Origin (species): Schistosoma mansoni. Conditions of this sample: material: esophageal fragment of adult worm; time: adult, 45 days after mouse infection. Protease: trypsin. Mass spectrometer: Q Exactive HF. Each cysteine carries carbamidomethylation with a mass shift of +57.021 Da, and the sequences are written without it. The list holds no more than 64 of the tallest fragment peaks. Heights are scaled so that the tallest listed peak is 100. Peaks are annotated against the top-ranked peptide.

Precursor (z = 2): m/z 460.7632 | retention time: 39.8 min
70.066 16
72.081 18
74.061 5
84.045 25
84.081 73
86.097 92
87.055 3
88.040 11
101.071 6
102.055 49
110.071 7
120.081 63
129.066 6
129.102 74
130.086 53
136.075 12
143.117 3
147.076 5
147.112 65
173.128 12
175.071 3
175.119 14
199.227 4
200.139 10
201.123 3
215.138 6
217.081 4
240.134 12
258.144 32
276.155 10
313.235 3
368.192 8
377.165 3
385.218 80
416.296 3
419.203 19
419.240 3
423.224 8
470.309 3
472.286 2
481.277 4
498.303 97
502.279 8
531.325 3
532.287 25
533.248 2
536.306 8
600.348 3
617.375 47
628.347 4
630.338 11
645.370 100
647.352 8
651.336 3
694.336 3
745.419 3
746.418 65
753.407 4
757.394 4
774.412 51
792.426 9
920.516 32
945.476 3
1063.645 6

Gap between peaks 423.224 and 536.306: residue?
The separation is 113.082, consistent with leucine or isoleucine (L/I) at residue mass 113.084.

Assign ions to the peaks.
147.11 y1, 276.16 y2, 423.22 y3, 536.31 y4, 651.34 y5, 385.22 b3, 498.30 b4, 645.37 b5, 774.41 b6, 129.10 y1-H2O, 130.09 y1-NH3, 258.14 y2-H2O, 368.19 b3-NH3, 481.28 b4-NH3, 628.35 b5-NH3, 757.39 b6-NH3, 470.31 a4, 617.38 a5, 746.42 a6, 920.52 p, 84.05 imm(E-H2O), 84.08 imm(K-NH3), 86.10 imm(L/I), 88.04 imm(D), 102.06 imm(E), 120.08 imm(F)

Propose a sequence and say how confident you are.
RLDIFEK
Conf.: 0.99

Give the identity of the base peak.
What appears at m/z 645.370 is b5, namely the first 5 residues (RLDIF), charge 1+.

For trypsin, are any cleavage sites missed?
The chain stayed uncut after R1, which makes 1.

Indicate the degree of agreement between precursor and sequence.
Calc. m/z 460.7636, error -0.9 ppm.